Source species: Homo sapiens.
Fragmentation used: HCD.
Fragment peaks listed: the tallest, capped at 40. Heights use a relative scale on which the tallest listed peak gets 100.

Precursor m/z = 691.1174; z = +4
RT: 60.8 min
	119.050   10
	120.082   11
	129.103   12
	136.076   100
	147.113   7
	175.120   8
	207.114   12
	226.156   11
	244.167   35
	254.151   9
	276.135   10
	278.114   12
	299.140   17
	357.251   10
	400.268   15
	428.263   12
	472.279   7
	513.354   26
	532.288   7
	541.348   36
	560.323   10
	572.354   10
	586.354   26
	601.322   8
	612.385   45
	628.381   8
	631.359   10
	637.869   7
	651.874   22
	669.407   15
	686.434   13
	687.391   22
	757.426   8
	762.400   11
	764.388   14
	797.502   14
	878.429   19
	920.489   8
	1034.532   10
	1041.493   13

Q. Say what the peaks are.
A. imm. Y 136.08; b6 612.39; b5 541.35; y2 244.17; b12++ 586.35; a5 513.35; b14++ 687.39; b13++ 651.87; y7 878.43; b7 669.41; a4 400.27; y6 764.39; b8 797.50; y8 1041.49; b4 428.26; y1-H2O 129.10; int(YN) 278.11; y2-H2O 226.16; imm. F 120.08; int(GFA) 276.14; y3 357.25; y5 601.32; y4 472.28; y1 147.11

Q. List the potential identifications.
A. RASLLAGKGFAVMALAYYNYEDLPK 0.99

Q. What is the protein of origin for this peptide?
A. Acyl-coenzyme A thioesterase 1 (ACOT1, Q86TX2), residues 174 to 198; number of other genes with the same peptide: 1.

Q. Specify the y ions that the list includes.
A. y1, y2, y3, y4, y5, y6, y7 and y8.